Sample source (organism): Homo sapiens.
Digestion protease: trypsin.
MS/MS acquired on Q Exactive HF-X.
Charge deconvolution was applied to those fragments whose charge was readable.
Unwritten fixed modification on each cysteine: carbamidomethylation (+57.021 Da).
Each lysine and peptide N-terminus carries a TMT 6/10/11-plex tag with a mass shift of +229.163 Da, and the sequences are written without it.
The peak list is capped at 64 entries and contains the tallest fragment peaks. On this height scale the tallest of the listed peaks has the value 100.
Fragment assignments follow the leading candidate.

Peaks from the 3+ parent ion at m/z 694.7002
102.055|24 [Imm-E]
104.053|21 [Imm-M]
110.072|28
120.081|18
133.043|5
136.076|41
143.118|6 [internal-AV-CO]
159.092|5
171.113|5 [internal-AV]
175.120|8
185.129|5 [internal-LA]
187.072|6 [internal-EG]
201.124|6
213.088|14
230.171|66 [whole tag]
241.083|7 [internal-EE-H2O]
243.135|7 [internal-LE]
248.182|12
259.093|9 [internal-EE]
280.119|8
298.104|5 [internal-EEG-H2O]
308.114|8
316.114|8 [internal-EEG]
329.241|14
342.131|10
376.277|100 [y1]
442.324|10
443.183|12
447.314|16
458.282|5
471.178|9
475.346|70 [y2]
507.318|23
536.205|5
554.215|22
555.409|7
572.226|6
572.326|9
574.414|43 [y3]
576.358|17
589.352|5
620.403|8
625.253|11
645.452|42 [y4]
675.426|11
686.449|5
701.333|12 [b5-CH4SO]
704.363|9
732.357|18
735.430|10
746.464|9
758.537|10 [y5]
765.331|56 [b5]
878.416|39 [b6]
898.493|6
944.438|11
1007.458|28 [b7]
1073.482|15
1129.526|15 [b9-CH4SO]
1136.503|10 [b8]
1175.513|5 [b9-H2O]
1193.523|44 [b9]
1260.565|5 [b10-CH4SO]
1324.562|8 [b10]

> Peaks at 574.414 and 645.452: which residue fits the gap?
Observed difference: 71.038. Matching residue: alanine (A). Residue mass: 71.037.

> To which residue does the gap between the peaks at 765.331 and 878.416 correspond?
Taking the difference yields 113.085, in agreement with leucine or isoleucine (L/I), residue mass 113.084.

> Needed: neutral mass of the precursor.
2081.079 Da, calculated as (m/z − 1.00728) × 3.

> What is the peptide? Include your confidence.
EM[Oxidation]SGDLEEGMLAVVK
Probability correct: 0.99